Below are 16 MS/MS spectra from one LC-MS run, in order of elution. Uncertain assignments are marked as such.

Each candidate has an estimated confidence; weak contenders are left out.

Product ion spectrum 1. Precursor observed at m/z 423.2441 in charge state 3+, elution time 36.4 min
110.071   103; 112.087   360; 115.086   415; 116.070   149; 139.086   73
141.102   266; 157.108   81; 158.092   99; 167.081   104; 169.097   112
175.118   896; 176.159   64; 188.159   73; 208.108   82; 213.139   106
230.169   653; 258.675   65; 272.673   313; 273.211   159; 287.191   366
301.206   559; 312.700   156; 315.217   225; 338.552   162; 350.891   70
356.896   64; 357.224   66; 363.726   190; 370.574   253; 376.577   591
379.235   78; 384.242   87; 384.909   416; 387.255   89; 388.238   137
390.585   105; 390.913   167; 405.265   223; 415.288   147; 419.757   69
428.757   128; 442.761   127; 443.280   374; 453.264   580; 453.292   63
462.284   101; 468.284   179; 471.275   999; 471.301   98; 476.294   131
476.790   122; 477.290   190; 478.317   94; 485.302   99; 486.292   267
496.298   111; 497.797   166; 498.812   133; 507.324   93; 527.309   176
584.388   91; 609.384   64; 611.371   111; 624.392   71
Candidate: no reliable match

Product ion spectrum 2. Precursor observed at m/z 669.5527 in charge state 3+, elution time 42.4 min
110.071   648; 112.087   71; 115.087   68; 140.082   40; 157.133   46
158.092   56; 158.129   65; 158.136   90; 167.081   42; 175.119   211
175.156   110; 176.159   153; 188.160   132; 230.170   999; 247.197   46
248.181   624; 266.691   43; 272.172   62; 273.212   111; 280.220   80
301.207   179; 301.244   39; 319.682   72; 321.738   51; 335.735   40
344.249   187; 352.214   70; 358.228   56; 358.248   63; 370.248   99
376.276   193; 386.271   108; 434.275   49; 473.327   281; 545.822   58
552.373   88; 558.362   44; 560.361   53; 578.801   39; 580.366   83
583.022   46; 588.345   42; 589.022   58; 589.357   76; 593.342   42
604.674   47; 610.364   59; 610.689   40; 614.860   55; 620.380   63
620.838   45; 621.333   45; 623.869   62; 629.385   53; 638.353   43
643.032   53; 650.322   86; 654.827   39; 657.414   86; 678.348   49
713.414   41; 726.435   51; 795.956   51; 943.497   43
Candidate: not identified

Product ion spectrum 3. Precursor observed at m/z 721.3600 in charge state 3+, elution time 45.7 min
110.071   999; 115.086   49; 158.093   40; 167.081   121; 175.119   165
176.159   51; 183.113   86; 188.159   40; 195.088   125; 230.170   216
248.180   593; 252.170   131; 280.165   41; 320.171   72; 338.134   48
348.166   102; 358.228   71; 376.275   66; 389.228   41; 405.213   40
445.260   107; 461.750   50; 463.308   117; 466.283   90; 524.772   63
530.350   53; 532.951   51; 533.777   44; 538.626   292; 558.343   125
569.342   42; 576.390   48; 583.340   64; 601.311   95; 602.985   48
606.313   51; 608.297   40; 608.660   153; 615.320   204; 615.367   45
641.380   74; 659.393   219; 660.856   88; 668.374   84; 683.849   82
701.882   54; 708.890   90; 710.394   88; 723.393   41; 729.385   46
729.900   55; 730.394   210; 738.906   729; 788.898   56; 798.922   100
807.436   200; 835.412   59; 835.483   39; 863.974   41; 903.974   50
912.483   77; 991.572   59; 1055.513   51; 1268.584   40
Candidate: no confident match

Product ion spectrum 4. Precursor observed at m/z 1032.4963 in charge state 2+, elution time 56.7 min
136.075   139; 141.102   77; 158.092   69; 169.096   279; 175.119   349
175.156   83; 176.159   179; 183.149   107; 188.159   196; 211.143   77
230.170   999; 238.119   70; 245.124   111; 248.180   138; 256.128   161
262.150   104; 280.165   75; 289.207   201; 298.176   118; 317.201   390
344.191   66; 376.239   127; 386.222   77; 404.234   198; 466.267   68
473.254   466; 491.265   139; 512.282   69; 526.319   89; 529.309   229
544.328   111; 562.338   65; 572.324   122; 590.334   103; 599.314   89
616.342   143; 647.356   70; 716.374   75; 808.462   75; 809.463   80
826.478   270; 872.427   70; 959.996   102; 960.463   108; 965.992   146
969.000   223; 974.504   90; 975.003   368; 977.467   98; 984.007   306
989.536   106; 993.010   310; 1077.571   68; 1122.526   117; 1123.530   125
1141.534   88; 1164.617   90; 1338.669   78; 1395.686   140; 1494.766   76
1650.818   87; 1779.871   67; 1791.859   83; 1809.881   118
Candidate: (tmt)-SSSVGS(ph)SSSYPISPAVSR (low, 55%); (tmt)-SSSVGSS(ph)SSYPISPAVSR (very low, 15%); (tmt)-SSSVGSSSS(ph)YPISPAVSR (very low, 15%); (tmt)-SSSVGSSS(ph)SYPISPAVSR (very low, 15%)
Fragment matches (top candidate):
  175.119 y1
  262.150 y2
  529.309 y5
  616.342 y6
  826.478 y8
  989.536 y9
  317.201 b1
  404.234 b2
  491.265 b3
  590.334 b4
  647.356 b5
  158.092 y1-NH3
  245.124 y2-NH3
  344.191 y3-NH3
  512.282 y5-NH3
  599.314 y6-NH3
  808.462 y8-H2O
  386.222 b2-H2O
  473.254 b3-H2O
  572.324 b4-H2O
  716.374 b6-H3PO4
  977.467 b9-H3PO4
  289.207 a1
  376.239 a2
  562.338 a4
  141.102 internal PA-CO
  169.096 internal PA
  183.149 internal PI-CO
  211.143 internal PI
  238.119 internal SPA-H2O
  256.128 internal SPA
  280.165 internal PIS-H2O
  298.176 internal PIS
  466.267 internal PISPA
  136.075 imm(Y)
  230.170 intact tag

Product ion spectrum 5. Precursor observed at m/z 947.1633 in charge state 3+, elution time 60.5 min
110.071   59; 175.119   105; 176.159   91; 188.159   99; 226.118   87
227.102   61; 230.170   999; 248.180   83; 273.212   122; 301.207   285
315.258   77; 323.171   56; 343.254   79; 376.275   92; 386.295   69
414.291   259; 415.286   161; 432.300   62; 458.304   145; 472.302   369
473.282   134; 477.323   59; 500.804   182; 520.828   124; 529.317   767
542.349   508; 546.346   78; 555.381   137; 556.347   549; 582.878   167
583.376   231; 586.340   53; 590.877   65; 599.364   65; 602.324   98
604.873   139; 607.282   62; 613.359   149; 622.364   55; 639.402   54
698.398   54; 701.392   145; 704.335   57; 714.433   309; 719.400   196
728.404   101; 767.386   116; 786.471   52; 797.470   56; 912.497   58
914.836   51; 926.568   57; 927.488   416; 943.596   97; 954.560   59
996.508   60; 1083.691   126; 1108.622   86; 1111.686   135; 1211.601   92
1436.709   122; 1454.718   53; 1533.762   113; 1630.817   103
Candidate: no confident match

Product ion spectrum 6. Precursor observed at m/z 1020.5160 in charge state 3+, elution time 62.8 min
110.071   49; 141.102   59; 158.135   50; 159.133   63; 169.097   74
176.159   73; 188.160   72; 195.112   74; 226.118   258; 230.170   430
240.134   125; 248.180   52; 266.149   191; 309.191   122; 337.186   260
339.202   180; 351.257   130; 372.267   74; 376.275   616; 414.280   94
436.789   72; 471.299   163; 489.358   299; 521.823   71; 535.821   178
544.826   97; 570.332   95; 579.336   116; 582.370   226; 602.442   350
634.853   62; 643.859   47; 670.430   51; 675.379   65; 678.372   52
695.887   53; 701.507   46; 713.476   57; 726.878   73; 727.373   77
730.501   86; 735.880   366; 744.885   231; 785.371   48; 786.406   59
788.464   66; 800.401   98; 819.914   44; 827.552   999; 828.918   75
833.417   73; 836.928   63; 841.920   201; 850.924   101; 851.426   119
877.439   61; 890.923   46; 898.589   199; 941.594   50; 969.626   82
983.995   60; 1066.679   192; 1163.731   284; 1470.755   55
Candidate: (tmt)-K(tmt)RES(ph)ESESDET(ph)PPAAPQLIK(tmt) (fairly high, 95%)
Fragment matches:
  376.275 y1
  489.358 y2
  602.442 y3
  730.501 y4
  827.552 y5
  414.280 y5++
  898.589 y6
  969.626 y7
  1066.679 y8
  1163.731 y9
  582.370 y9++
  372.267 b2++
  436.789 b3++
  713.476 y4-NH3
  941.594 b4-H3PO4
  471.299 b4-H3PO4++
  535.821 b5-H3PO4++
  579.336 b6-H3PO4++
  643.859 b7-H3PO4++
  744.885 b9-H3PO4++
  141.102 internal PA-CO
  169.097 internal PA
  195.112 internal PP
  226.118 internal PQ
  240.134 internal PAA
  266.149 internal PPA
  337.186 internal PPAA
  339.202 internal PQL
  230.170 intact tag

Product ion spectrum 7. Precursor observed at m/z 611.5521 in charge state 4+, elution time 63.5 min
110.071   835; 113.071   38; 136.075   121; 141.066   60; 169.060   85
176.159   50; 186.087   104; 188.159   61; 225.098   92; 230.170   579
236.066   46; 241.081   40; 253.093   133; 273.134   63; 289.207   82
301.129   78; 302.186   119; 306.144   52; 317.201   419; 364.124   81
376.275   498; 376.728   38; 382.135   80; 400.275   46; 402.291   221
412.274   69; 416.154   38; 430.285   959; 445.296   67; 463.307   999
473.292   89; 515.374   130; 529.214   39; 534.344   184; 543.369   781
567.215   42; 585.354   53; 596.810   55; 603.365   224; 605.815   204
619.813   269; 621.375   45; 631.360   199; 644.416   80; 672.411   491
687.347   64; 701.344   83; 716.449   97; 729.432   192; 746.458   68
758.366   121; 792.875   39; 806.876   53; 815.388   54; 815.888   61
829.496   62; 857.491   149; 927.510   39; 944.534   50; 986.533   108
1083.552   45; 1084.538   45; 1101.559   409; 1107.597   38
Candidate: (tmt)-SLLEGQEDHYNNLS(ph)ASK(tmt) (high, 99%)
Fragment matches:
  376.275 y1
  463.307 y2
  534.344 y3
  701.344 y4
  317.201 b1
  430.285 b2
  543.369 b3
  672.411 b4
  729.432 b5
  857.491 b6
  986.533 b7
  1101.559 b8
  619.813 b9++
  758.366 b11++
  815.388 b12++
  445.296 y2-H2O
  603.365 y4-H3PO4
  302.186 y4-H3PO4++
  716.449 y5-H3PO4
  944.534 y7-H3PO4
  1107.597 y8-H3PO4
  412.274 b2-H2O
  1083.552 b8-H2O
  1084.538 b8-NH3
  806.876 b12-NH3++
  289.207 a1
  402.291 a2
  515.374 a3
  644.416 a4
  829.496 a6
  186.087 internal GQ
  225.098 internal DH-CO
  253.093 internal DH
  273.134 internal HY-CO
  301.129 internal HY
  364.124 internal EDH-H2O
  382.135 internal EDH
  416.154 internal DHY
  529.214 internal HYNN
  110.071 imm(H)
  136.075 imm(Y)
  230.170 intact tag
  815.888 b12++ iso1

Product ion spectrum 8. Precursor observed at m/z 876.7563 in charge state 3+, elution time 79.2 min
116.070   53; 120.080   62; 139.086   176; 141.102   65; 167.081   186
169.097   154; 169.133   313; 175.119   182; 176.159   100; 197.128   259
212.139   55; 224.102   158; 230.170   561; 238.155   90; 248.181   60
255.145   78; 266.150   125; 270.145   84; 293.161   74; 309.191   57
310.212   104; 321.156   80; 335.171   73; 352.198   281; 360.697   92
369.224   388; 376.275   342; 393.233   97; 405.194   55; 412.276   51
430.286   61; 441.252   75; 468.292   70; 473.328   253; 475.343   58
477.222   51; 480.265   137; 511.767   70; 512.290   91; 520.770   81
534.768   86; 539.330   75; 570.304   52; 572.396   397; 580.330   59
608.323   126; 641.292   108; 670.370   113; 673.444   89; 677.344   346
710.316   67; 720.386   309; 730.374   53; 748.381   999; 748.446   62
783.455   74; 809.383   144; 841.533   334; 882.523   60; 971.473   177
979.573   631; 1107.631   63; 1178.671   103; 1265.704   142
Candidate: no reliable match

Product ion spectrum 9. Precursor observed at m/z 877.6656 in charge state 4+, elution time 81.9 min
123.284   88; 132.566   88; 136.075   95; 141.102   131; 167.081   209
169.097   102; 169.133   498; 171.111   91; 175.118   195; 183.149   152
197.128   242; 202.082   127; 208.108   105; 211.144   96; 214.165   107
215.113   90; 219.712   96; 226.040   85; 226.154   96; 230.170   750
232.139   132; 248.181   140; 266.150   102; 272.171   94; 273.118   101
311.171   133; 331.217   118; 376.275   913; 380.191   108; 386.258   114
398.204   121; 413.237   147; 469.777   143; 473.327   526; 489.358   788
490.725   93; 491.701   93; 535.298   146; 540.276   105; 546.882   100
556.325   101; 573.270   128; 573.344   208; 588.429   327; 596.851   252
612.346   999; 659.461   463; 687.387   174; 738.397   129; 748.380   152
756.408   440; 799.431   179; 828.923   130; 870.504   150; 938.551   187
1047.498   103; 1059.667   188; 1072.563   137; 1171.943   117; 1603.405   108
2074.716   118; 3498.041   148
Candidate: none found

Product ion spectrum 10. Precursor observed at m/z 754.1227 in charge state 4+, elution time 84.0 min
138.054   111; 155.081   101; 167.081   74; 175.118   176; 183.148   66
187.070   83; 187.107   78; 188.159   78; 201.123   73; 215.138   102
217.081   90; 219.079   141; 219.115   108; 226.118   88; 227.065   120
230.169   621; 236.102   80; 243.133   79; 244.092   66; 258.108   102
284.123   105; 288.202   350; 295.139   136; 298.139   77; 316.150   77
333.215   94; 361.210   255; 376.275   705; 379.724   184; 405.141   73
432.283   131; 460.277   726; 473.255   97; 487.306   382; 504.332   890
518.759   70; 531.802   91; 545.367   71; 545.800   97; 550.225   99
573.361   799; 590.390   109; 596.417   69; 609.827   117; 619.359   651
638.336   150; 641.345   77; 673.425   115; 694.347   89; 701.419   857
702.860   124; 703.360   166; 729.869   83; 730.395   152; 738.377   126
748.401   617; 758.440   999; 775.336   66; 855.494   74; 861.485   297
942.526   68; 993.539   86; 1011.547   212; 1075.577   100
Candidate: (tmt)-MVIQGPSS(ph)PQGEAM(ox)VTDVLEDQK(tmt) (fairly high, 85%); (tmt)-MVIQGPSSPQGEAM(ox)VT(ph)DVLEDQK(tmt) (very low, 15%)
Fragment matches (top candidate):
  376.275 y1
  504.332 y2
  619.359 y3
  748.401 y4
  861.485 y5
  1075.577 y7
  361.210 b1
  460.277 b2
  573.361 b3
  701.419 b4
  758.440 b5
  855.494 b6
  942.526 b7
  487.306 y2-NH3
  730.395 y4-H2O
  702.860 y10-H2O++
  703.360 y10-NH3++
  738.377 y11-H2O++
  1011.547 b8-H3PO4
  333.215 a1
  432.283 a2
  545.367 a3
  673.425 a4
  155.081 internal GP
  187.070 internal GE
  201.123 internal VT
  215.138 internal LE-CO
  217.081 internal TD
  219.079 internal AM(ox)
  226.118 internal PQ
  243.133 internal LE
  244.092 internal DQ
  258.108 internal GEA
  298.139 internal VTD-H2O
  316.150 internal VTD
  405.141 internal GEAM(ox)
  230.169 intact tag

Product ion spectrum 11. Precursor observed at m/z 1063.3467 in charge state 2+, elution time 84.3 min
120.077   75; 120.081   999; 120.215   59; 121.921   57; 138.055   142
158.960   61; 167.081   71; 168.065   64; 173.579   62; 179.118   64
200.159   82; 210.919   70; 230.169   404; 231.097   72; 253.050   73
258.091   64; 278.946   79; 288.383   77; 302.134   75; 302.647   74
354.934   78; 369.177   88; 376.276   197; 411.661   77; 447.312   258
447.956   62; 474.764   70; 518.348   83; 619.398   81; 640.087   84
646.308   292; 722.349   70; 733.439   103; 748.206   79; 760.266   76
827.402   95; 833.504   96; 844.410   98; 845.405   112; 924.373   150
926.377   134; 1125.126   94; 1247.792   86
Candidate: no confident match

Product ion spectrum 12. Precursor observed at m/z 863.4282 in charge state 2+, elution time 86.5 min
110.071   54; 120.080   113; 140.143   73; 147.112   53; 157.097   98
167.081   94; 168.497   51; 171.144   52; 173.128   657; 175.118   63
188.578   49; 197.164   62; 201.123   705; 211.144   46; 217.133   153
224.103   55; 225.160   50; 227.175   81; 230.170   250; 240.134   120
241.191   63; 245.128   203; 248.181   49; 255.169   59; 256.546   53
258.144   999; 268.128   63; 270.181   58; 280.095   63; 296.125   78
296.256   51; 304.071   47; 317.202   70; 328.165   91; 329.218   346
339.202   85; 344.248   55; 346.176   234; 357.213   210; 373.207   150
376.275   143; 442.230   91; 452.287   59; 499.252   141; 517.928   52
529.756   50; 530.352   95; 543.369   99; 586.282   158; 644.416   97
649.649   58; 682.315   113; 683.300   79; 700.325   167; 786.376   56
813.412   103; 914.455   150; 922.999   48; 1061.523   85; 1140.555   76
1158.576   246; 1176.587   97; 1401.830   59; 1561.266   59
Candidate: unidentified

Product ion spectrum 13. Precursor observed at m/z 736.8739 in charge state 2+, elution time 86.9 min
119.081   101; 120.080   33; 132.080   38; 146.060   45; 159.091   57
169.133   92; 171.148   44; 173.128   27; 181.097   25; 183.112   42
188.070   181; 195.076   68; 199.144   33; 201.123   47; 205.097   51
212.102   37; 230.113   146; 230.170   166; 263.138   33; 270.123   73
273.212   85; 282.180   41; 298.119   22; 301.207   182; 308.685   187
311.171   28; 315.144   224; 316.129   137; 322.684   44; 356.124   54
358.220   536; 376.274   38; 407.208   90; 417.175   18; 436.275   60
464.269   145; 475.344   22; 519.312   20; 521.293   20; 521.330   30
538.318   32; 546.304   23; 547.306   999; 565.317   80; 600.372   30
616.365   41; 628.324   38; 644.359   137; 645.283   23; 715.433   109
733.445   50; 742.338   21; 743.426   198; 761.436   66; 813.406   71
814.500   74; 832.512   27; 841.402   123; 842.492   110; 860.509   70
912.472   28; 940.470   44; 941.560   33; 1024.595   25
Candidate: unassigned

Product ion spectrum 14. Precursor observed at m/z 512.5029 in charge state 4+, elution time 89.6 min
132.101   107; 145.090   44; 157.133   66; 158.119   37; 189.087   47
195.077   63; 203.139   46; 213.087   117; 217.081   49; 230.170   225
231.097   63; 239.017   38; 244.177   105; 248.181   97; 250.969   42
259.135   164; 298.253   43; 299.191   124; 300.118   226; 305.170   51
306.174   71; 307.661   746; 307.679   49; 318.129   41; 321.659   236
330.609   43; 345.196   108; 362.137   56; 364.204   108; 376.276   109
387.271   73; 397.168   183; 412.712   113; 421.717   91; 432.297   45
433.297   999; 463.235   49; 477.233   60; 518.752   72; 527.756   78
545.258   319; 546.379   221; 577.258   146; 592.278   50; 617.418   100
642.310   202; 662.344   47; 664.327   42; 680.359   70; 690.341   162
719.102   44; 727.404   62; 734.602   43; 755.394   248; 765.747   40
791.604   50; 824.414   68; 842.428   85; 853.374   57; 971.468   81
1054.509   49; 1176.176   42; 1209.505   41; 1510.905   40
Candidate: (tmt)-DMS(ph)PLSETEMALGK(tmt) (high, 99%)
Fragment matches:
  376.276 y1
  433.297 y2
  546.379 y3
  617.418 y4
  345.196 b1
  853.374 b5
  545.258 b3-H3PO4
  642.310 b4-H3PO4
  755.394 b5-H3PO4
  842.428 b6-H3PO4
  971.468 b7-H3PO4
  300.118 internal SET-H2O
  318.129 internal SET
  362.137 internal TEM
  230.170 intact tag

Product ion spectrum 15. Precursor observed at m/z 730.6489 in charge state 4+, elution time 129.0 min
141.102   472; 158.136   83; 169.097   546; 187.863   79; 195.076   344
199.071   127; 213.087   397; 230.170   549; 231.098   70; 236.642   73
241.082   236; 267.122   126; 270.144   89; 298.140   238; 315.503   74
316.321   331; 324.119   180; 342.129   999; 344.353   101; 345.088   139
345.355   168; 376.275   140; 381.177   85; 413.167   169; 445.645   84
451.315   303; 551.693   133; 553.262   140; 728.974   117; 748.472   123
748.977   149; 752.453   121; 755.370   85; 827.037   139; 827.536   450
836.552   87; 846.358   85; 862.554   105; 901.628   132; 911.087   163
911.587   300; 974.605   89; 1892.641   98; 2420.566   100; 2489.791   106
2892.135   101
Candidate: (ac)-SETAPAETATPAPVEK(tmt)S(ph)PAK(tmt)K(tmt) (fairly high, 90%)
Fragment matches:
  376.275 y1
  901.628 y4
  451.315 y4++
  728.974 y7-H3PO4++
  827.037 y9-H3PO4++
  862.554 y10-H3PO4++
  911.087 y11-H3PO4++
  241.082 b2-H2O
  342.129 b3-H2O
  413.167 b4-H2O
  231.098 a2
  270.144 internal TAP
  298.140 internal PAE
  230.170 intact tag
  911.587 y11-H3PO4++ iso1

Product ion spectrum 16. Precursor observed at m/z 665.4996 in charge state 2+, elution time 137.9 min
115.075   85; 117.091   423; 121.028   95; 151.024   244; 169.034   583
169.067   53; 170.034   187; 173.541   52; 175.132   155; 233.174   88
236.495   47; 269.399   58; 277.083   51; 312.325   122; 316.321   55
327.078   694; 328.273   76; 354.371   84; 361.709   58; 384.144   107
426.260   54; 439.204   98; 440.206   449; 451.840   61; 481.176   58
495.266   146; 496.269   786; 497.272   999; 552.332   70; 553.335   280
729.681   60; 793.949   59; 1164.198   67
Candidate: unknown

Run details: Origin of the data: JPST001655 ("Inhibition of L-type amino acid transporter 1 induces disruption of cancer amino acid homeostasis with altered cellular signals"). The biological material was derived from Homo sapiens. Sample conditions: material: biliary tract cancer cells; strain: KKU-213; time: 30 min; extract: Fe(III)-IMAC phosphopeptide enrichment. Protein cleavage by trypsin. Recorded on Q Exactive.